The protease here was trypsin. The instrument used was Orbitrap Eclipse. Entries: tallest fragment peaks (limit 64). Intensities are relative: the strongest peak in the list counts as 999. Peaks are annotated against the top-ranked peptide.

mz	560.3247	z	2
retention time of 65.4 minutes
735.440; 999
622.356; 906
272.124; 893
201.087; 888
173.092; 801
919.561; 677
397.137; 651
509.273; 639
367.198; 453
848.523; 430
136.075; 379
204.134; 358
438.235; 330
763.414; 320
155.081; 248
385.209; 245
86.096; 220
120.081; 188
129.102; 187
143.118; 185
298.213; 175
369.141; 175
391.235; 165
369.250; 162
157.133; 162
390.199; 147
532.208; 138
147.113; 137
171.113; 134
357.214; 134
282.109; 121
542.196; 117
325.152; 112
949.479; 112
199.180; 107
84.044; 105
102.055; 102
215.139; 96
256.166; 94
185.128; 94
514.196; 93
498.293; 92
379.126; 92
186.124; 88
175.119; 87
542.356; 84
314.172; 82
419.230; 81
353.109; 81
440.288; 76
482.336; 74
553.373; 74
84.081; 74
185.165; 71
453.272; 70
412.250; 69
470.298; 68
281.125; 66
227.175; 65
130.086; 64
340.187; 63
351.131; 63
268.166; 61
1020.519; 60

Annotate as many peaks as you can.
{"y1 +K": 147.113, "y2 +G": 204.134, "y3 +Y": 367.198, "y4 +A": 438.235, "y5 +A": 509.273, "y6 +I": 622.356, "y7 +L": 735.440, "y8 +L": 848.523, "y9 +A": 919.561, "b2 +AE": 201.087, "b3 +A": 272.124, "b4 +L": 385.209, "b5 +L": 498.293, "y1-H2O": 129.102, "y1-NH3": 130.086, "y2-H2O": 186.124, "a2": 173.092, "a4": 357.214, "a5": 470.298, "AL-CO internal": 157.133, "AL internal": 185.128, "LL-CO internal": 199.180, "LL internal": 227.175, "IAA internal": 256.166, "ALL internal": 298.213, "EAL internal": 314.172, "LIAA internal": 369.250, "IAAY internal": 419.230, "immonium E-H2O": 84.044, "immonium K-NH3": 84.081, "immonium L/I": 86.096, "immonium E": 102.055, "immonium Y": 136.075}

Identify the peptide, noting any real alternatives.
1. AEALLIAAYGK: 0.99

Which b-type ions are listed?
b2, b3, b4 and b5.

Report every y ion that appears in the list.
y1, y2, y3, y4, y5, y6, y7, y8 and y9.

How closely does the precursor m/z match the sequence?
The calculated value is m/z 560.3241, and the resulting error is +1.1 ppm.

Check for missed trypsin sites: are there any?
Zero missed sites.